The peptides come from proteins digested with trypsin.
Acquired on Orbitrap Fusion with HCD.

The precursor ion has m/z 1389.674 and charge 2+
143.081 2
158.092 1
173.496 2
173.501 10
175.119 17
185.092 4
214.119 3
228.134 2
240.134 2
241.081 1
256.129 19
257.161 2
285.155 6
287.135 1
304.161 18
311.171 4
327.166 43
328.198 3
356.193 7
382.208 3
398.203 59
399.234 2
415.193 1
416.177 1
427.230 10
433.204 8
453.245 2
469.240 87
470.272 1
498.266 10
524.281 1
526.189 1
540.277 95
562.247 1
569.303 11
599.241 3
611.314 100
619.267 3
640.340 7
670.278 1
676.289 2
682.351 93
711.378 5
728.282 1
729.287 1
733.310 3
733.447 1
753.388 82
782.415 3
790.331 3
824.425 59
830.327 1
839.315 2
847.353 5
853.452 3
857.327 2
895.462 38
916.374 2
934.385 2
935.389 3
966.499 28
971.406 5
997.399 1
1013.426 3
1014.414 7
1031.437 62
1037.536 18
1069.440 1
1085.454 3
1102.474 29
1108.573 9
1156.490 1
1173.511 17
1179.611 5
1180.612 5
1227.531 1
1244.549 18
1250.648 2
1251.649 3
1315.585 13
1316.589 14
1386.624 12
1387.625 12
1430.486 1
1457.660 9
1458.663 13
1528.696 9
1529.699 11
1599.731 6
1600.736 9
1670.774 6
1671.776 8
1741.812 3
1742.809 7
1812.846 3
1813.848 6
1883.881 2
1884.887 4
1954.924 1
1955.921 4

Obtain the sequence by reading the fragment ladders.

Neutral precursor mass: 2777.333 Da, from m/z 1389.674 at charge 2+.

Reading from the C-terminal end, the y series starts at water plus a proton (19.018):
y1 175.119: +156.101 = R
y2 304.161: +129.042 = E
y3 433.204: +129.043 = E
y4 562.247: +129.043 = E
y5 619.267: +57.020 = G
y6 676.289: +57.022 = G
y7 733.310: +57.021 = G
y8 790.331: +57.021 = G
y9 847.353: +57.022 = G
y10 934.385: +87.032 = S
y11 1031.437: +97.052 = P
y12 1102.474: +71.037 = A
y13 1173.511: +71.037 = A
y14 1244.549: +71.038 = A
y15 1315.585: +71.036 = A
y16 1386.624: +71.039 = A
y17 1457.660: +71.036 = A
y18 1528.696: +71.036 = A
y19 1599.731: +71.035 = A
y20 1670.774: +71.043 = A
y21 1741.812: +71.038 = A
y22 1812.846: +71.034 = A
y23 1883.881: +71.035 = A
y24 1954.924: +71.043 = A
MH+ - last y ion: 823.42 = residues not identified by this step

Reading the b ions from the N-terminus, with a proton (1.007) as the start:
b2 185.092: +184.085 = a gap consistent with P + S
b3 256.129: +71.037 = A
b4 327.166: +71.037 = A
b5 398.203: +71.037 = A
b6 469.240: +71.037 = A
b7 540.277: +71.037 = A
b8 611.314: +71.037 = A
b9 682.351: +71.037 = A
b10 753.388: +71.037 = A
b11 824.425: +71.037 = A
b12 895.462: +71.037 = A
b13 966.499: +71.037 = A
b14 1037.536: +71.037 = A
b15 1108.573: +71.037 = A
b16 1179.611: +71.038 = A
b17 1250.648: +71.037 = A

Reading, N- to C-terminus: [gap 184.085]AAAAAAAAAAAAAAAAAAAAAAPSGGGGGEEER (unresolved stretches are given as masses).

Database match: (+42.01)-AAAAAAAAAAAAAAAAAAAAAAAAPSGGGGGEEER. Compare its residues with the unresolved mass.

184.085 = (+42.01)-AA (calculated 184.085)
The whole peptide comes to 2777.333 Da, against 2777.333 measured.

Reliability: firm
Fragment assignments: 143.081 is internal AA; 158.092 is y1-NH3; 175.119 is y1; 185.092 is b2; 214.119 is internal AAA; 228.134 is a3; 240.134 is internal AAP; 256.129 is b3; 285.155 is internal AAAA; 287.135 is y2-NH3; 304.161 is y2; 311.171 is internal AAAP; 327.166 is b4; 398.203 is b5; 415.193 is y3-H2O; 416.177 is y3-NH3; 433.204 is y3; 469.240 is b6; 540.277 is b7; 562.247 is y4; 611.314 is b8; 619.267 is y5; 676.289 is y6; 682.351 is b9; 733.310 is y7; 753.388 is b10; 790.331 is y8; 824.425 is b11; 830.327 is y9-NH3; 847.353 is y9; 895.462 is b12; 916.374 is y10-H2O; 934.385 is y10; 966.499 is b13; 1013.426 is y11-H2O; 1014.414 is y11-NH3; 1031.437 is y11; 1037.536 is b14; 1085.454 is y12-NH3; 1102.474 is y12; 1108.573 is b15; 1156.490 is y13-NH3; 1173.511 is y13; 1179.611 is b16; 1180.612 is b16 M+1; 1227.531 is y14-NH3; 1244.549 is y14; 1250.648 is b17; 1251.649 is b17 M+1; 1315.585 is y15; 1316.589 is y15 M+1; 1386.624 is y16; 1387.625 is y16 M+1; 1457.660 is y17; 1458.663 is y17 M+1; 1528.696 is y18; 1529.699 is y18 M+1; 1599.731 is y19; 1600.736 is y19 M+1; 1670.774 is y20; 1671.776 is y20 M+1; 1741.812 is y21; 1812.846 is y22; 1813.848 is y22 M+1; 1883.881 is y23; 1884.887 is y23 M+1; 1954.924 is y24